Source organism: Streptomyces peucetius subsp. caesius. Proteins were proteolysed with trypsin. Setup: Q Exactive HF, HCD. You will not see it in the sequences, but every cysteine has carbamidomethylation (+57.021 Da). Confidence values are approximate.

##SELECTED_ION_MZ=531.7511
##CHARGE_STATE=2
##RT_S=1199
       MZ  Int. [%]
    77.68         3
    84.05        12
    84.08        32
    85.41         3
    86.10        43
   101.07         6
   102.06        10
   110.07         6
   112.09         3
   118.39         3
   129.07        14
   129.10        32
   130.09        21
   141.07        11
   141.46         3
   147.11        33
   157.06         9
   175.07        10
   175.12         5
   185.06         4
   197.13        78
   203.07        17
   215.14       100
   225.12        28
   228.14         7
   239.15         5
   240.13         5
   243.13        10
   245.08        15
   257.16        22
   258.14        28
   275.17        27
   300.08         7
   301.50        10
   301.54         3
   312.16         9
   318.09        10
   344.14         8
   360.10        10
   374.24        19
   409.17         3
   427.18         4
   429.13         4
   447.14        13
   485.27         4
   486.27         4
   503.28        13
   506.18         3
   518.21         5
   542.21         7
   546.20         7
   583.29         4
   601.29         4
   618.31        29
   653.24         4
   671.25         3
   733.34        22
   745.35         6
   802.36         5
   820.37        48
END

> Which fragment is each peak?
y1 +K = 147.11; y2 +Q = 275.17; y3 +V = 374.24; y4 +E = 503.28; y5 +D = 618.31; y6 +D = 733.34; y7 +S = 820.37; b2 +EL = 243.13; y1-H2O = 129.10; y1-NH3 = 130.09; y2-H2O = 257.16; y2-NH3 = 258.14; y5-NH3 = 601.29; y7-H2O = 802.36; b2-H2O = 225.12; b3-H2O = 312.16; b4-H2O = 427.18; b5-H2O = 542.21; b6-H2O = 671.25; a1 = 102.06; a2 = 215.14; int SD-CO = 175.07; int SD-H2O = 185.06; int SD = 203.07; int VQ = 228.14; int DE = 245.08; int SDD-H2O = 300.08; int SDD = 318.09; int DEV = 344.14; int DDE = 360.10; int SDDE = 447.14; Imm-E-H2O = 84.05; Imm-K-NH3 = 84.08; Imm-L/I = 86.10; Imm-Q = 101.07

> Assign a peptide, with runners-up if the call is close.
ELSDDEVQK
Match probability: 0.99

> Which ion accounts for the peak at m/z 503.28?
The ion y4 accounts for m/z 503.28: the last 4 residues (EVQK), charge 1+.

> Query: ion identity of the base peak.
That's a2 at m/z 215.14, in other words the first 2 residues (EL), charge 1+, minus CO.